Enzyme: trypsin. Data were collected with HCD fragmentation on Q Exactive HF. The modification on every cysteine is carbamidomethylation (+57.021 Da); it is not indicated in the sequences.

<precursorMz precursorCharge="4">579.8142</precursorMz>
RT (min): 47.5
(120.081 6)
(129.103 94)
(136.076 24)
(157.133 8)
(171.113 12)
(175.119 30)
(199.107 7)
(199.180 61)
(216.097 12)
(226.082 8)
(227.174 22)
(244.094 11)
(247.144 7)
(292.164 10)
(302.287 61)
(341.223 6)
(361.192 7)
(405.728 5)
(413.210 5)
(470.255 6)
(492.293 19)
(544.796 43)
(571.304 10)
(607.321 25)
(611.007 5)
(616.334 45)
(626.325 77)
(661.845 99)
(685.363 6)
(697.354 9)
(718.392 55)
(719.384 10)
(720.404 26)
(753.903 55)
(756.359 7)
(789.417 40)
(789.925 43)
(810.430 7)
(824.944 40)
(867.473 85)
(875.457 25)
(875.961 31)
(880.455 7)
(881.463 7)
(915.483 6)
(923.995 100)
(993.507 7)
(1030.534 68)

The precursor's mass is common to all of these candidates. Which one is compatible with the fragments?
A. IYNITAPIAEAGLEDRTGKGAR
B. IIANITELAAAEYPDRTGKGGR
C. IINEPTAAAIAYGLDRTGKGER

Final answer: C, IINEPTAAAIAYGLDRTGKGER. Matched b and y ions: 2 for A, 3 for B and 17 for C.

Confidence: high, 99%
Annotated peaks: [(923.995, "y18++"), (661.845, "y12++"), (626.325, "y11++"), (199.180, "a2"), (753.903, "y14++"), (718.392, "y13++"), (616.334, "y18+++"), (789.925, "y15++ 13C"), (544.796, "y10++"), (824.944, "y16++"), (789.417, "y15++"), (875.961, "y17++ 13C"), (175.119, "y1"), (875.457, "y17++"), (136.076, "imm(Y)"), (227.174, "b2"), (216.097, "int(NE-CO)"), (171.113, "int(GL)"), (244.094, "int(NE)"), (697.354, "y20+++"), (226.082, "int(NE-H2O)"), (881.463, "b9"), (199.107, "int(PT)"), (810.430, "b8"), (470.255, "b4"), (915.483, "y18-NH3++"), (341.223, "b3")]